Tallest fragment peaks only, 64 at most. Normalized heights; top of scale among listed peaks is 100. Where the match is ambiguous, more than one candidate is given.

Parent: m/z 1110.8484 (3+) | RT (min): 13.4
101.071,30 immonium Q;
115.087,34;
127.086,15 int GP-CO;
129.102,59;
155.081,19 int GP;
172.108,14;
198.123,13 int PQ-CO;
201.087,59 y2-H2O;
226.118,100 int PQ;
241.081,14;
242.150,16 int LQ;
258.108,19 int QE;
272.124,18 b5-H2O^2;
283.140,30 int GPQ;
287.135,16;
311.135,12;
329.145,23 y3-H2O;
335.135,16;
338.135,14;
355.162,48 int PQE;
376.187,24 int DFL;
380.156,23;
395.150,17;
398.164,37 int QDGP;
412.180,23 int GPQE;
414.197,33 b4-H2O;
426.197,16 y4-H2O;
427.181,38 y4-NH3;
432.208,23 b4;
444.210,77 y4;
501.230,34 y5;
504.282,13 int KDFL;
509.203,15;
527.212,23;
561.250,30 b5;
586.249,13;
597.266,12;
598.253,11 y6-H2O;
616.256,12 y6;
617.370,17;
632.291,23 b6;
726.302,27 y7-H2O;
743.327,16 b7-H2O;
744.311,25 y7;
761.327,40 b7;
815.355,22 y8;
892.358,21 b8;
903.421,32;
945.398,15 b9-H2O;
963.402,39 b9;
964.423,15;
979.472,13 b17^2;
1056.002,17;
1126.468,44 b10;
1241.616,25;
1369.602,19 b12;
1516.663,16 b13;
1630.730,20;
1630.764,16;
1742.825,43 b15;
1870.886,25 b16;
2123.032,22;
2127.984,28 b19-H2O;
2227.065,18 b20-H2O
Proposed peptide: SSKEEAEMAYKDFLLQSSTVAAEAQDGPQEA - firm
Chemical formula: C141H220N36O55S; Mass error: -0.4 ppm; Share of listed intensity explained: 73%; Observed mass: 3329.523 Da

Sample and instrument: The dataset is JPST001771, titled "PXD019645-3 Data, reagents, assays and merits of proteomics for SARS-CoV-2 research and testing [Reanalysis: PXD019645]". Sample details: material: cells. Digestion: trypsin. Mass spectrometer: Orbitrap Fusion Lumos.